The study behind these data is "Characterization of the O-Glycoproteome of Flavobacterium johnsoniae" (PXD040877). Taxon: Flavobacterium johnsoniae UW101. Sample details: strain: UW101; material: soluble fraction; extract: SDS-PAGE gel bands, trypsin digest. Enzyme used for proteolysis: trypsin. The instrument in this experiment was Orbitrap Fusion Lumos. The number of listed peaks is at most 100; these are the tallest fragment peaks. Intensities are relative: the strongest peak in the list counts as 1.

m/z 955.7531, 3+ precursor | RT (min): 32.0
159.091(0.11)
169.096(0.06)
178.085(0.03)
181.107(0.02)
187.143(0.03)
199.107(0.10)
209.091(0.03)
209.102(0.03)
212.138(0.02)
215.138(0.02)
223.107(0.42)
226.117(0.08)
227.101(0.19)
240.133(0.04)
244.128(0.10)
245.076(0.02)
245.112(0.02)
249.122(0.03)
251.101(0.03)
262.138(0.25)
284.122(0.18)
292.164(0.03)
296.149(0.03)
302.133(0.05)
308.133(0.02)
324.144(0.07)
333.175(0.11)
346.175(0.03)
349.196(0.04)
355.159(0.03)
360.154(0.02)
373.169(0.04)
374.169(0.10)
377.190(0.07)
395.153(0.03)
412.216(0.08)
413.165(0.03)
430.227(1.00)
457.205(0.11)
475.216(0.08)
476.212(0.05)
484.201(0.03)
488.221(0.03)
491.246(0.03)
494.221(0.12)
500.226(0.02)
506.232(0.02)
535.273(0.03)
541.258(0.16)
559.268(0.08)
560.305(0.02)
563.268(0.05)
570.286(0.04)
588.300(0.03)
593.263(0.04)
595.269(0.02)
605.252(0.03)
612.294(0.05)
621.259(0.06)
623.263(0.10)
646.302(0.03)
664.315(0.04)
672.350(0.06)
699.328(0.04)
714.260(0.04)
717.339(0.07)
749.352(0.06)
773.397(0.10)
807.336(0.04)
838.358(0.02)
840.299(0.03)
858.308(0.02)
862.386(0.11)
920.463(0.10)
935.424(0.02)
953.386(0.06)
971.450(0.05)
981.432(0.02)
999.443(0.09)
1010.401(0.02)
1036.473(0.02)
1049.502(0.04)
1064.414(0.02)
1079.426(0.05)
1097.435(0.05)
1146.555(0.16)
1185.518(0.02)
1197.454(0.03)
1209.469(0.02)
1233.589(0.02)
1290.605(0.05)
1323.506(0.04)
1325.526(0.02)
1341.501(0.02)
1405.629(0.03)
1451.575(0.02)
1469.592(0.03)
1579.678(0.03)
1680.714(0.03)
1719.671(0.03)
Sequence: SYKDEPAAHWTC[+71.0371]DGSPEFTLEPADK
Certainty: 90%
Modifications: propionamide on C12
Molecular formula: C126H181N31O44S
Theoretical neutral mass: 2864.2599 Da
Explained intensity: 78%
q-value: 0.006
From protein: Heat shock protein Hsp90 (Fjoh_0260, A5FND0)
Peaks accounted for:
- W immonium, 159.091
- internal PA, 169.096
- internal AH-CO, 181.107
- internal TL-CO, 187.143
- internal EP-CO, 199.107
- internal EP-H2O, 209.091
- internal AH, 209.102
- internal TL, 215.138
- a2, 223.107
- internal EP, 227.101
- internal PAA, 240.133
- y2-H2O, 244.128
- internal DE, 245.076
- y2-NH3, 245.112
- internal FT, 249.122
- b2, 251.101
- y2, 262.138
- internal PAD, 284.122
- internal YK, 292.164
- internal HW-CO, 296.149
- internal HW, 324.144
- y3, 333.175
- internal KDE-H2O, 355.159
- internal KDE, 373.169
- internal PEF, 374.169
- internal PAAH, 377.190
- y4-H2O, 412.216
- internal DEPA, 413.165
- y4, 430.227
- internal PEFT, 475.216
- b4-H2O, 476.212
- internal EFTL, 491.246
- b4, 494.221
- b9^2, 500.226
- y5-H2O, 541.258
- y5, 559.268
- internal PAAHW, 563.268
- internal PEFTL, 588.300
- b10^2, 593.263
- a5, 595.269
- b5-H2O, 605.252
- b5, 623.263
- internal PAAHWT, 664.315
- y6, 672.350
- internal PEFTLE, 717.339
- y7, 773.397
- b8, 862.386
- y8, 920.463
- a9, 971.450
- b9-H2O, 981.432
- b9, 999.443
- y9, 1049.502
- y10, 1146.555
- b10, 1185.518
- y11, 1233.589
- y12, 1290.605
- y13, 1405.629
- y14, 1579.678
- y15, 1680.714